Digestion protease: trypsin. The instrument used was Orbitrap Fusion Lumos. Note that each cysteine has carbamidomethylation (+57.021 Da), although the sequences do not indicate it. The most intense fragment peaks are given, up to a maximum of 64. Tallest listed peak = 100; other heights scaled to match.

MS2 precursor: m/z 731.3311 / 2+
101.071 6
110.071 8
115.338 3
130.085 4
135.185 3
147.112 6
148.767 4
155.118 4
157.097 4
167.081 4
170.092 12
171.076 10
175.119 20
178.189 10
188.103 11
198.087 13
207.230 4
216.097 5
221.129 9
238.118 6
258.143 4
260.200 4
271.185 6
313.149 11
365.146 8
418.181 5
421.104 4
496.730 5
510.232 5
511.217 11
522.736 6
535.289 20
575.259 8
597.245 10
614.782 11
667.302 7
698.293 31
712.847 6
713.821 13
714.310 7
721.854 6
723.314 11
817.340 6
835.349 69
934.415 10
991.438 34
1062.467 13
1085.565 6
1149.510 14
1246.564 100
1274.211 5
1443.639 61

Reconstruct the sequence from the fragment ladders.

Precursor neutral mass is 1460.648 Da (m/z 731.3311, charge state 2+).

y series, C-terminal residue first, counted from water plus a proton (19.018):
y1 175.119: +156.101 = R
y? 597.245: +422.126 = a stretch of undetermined residues
y? 698.293: +101.048 = T
y? 835.349: +137.056 = H
y? 934.415: +99.066 = V
y? 991.438: +57.023 = G
y? 1062.467: +71.029 = A
y? 1149.510: +87.043 = S
y? 1246.564: +97.054 = P
What remains between the final y ion and the whole peptide (MH+)? 215.09 = possibly N + T, or Q + S (order not shown)

From a start of one proton (1.007), the b ions read from the N-terminal end:
b2 216.097: +215.090 = possibly N + T, or Q + S (order not shown)
b3 313.149: +97.052 = P

That gives (215.090 Da)PSAGVHT(422.126 Da)R; these steps do not settle the rest.

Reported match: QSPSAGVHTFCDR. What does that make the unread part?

- QS: calculated 215.091, observed 215.090
- FC[Carbamidomethyl]D: calculated 422.126, observed 422.126
Its calculated mass is 1460.647 Da, and the precursor gives 1460.648.

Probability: 0.99
Labelled peaks: y1 = 175.12; y4 = 597.25; y5 = 698.29; y6 = 835.35; y6++ = 418.18; y7 = 934.42; y8 = 991.44; y9 = 1062.47; y10 = 1149.51; y10++ = 575.26; y11 = 1246.56; y12++ = 667.30; b2 = 216.10; b3 = 313.15; y6-H2O = 817.34; y9-H2O++ = 522.74; y11-H2O++ = 614.78; b2-H2O = 198.09; b6-H2O = 510.23; b6-NH3 = 511.22; a1 = 101.07; a2 = 188.10; internal GV = 157.10; immonium H = 110.07